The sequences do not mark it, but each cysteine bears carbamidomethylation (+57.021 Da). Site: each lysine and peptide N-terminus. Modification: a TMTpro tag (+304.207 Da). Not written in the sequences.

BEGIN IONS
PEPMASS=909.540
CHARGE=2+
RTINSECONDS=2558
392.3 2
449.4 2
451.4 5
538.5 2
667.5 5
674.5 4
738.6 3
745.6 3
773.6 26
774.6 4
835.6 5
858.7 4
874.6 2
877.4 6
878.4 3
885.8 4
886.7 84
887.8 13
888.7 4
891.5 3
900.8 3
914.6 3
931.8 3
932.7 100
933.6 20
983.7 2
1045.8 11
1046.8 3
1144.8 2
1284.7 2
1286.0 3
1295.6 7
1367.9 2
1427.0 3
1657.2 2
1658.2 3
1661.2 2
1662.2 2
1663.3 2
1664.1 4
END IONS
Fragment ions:
451.4	y1
667.5	y3
738.6	y4
835.6	y5
932.7	y6
1045.8	y7
1144.8	y8
1427.0	y11
392.3	b1
449.4	b2
674.5	b4
773.6	b5
886.7	b6
983.7	b7
1367.9	b11
914.6	y6-H2O
745.6	a5
858.7	a6
900.8	precursor-H2O++
774.6	b5 iso1
887.8	b6 iso1
933.6	y6 iso1
1046.8	y7 iso1
Proposed sequence: SGPQVIPPASEK
How sure: 99%
Mods: only the fixed ones; Cleavages seen: 9 of 11; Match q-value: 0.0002; Protein match: Beta/gamma crystallin domain-containing protein 1 (CRYBG1, Q9Y4K1); Location: 1025-1036; Taxon: Homo sapiens; Residues the ladder does not order: P3-Q4, S10-E11

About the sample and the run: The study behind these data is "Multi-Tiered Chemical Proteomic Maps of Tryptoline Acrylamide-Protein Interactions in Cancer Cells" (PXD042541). The sample originates from Homo sapiens. Sample details: strain: Ramos; material: cells. Protein digestion was performed with trypsin. Fragmentation method: CID. Fragment m/z values are accurate only to about 0.5.